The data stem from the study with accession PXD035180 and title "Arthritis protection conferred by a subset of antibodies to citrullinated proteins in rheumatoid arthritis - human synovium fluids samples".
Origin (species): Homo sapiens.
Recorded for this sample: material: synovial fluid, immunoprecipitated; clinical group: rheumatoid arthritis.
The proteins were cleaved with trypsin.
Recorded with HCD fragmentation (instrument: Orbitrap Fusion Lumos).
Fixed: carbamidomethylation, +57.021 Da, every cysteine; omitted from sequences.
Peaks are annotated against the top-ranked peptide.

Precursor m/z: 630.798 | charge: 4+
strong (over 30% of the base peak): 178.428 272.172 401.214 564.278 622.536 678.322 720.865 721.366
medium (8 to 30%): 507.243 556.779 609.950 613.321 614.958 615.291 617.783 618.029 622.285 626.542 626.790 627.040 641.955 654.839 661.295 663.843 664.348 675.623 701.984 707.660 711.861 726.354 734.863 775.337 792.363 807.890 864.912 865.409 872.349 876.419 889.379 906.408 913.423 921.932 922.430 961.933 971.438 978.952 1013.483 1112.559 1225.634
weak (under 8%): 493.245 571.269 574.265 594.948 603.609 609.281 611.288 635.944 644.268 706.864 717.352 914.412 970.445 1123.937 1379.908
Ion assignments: -
Possible peptides: unknown